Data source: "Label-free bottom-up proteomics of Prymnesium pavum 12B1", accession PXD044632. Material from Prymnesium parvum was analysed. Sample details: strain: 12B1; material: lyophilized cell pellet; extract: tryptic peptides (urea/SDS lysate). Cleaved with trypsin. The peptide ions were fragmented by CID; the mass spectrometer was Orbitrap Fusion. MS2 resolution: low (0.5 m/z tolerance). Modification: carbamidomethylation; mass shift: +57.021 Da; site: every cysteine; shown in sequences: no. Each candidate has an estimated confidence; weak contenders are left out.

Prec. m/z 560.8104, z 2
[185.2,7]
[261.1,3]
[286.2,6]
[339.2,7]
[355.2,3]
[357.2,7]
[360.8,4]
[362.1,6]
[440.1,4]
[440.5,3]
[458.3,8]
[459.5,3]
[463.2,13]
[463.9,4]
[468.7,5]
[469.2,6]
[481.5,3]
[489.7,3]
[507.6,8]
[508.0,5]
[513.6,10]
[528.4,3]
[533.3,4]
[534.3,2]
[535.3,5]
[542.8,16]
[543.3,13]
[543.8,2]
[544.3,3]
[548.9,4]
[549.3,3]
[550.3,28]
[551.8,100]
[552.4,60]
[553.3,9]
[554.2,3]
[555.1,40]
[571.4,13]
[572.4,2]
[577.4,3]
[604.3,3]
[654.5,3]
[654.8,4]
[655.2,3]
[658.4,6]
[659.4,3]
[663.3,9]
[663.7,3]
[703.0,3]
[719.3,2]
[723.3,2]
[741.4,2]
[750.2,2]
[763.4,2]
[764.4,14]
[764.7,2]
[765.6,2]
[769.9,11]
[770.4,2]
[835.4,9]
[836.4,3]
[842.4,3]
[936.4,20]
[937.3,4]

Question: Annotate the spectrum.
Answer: 261.1 -> y2 +NK | 362.1 -> y3 +T | 463.2 -> y4 +T | 550.3 -> y5 +S | 663.3 -> y6 +L | 764.4 -> y7 +T | 835.4 -> y8 +A | 936.4 -> y9 +T | 185.2 -> b2 +AL | 286.2 -> b3 +T | 357.2 -> b4 +A | 458.3 -> b5 +T | 571.4 -> b6 +L | 658.4 -> b7 +S | 533.3 -> y5-NH3 | 339.2 -> b4-H2O | 741.4 -> b8-H2O | 842.4 -> b9-H2O | 543.3 -> a6 | 551.8 -> parent-H2O(2+) | 572.4 -> b6 13C | 659.4 -> b7 13C | 836.4 -> y8 13C | 937.3 -> y9 13C

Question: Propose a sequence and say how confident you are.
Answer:
- ALTATLSTTNK, probability 99%

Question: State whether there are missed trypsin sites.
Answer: No missed cleavages.

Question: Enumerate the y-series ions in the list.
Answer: y2, y3, y4, y5, y6, y7, y8 and y9.

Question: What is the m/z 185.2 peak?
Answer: The ion observed at m/z 185.2 is b2. It represents the first 2 residues (AL), charge 1+.